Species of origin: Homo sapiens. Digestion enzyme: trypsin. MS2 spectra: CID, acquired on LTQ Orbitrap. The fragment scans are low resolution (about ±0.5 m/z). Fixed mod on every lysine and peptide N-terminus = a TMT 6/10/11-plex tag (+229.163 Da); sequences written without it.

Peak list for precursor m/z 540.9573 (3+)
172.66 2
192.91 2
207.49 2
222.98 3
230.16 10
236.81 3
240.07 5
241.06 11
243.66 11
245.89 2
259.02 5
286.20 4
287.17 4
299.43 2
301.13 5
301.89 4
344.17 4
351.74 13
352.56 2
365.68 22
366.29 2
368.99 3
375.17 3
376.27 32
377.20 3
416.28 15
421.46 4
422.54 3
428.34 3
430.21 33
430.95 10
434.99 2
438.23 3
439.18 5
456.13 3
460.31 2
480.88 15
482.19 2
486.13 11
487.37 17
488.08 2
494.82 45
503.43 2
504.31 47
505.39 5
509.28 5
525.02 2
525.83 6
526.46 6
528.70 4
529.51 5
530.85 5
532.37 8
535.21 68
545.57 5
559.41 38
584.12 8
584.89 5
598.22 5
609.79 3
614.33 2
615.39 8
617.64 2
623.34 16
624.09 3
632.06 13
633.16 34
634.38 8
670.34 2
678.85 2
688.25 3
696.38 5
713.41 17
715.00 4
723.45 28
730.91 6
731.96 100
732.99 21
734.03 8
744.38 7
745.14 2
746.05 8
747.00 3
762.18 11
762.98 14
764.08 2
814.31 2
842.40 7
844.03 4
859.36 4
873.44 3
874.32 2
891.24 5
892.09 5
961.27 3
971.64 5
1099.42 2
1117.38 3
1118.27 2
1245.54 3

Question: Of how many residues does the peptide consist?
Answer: It has 9 residues.

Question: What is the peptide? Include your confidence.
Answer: RSQEEEEQK
How sure: confident

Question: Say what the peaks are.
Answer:
m/z 365.68: b4^2
m/z 376.27: y1
m/z 377.20: y1 M+1
m/z 430.21: b5^2
m/z 456.13: b2-NH3
m/z 494.82: b6^2
m/z 504.31: y2
m/z 505.39: y2 M+1
m/z 535.21: precursor-H2O^3
m/z 559.41: b7^2
m/z 584.12: b3-NH3
m/z 623.34: b8^2
m/z 633.16: y3
m/z 762.18: y4
m/z 859.36: b5
m/z 891.24: y5
m/z 1117.38: b7
m/z 1118.27: b7 M+1
m/z 1245.54: b8

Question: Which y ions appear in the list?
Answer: y1, y2, y3, y4 and y5.

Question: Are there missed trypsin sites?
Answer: 1, after R1.

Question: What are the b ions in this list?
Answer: b4, b5, b6, b7 and b8.

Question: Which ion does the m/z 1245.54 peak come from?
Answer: The peak at m/z 1245.54 is b8: the first 8 residues (RSQEEEEQ), charge 1+.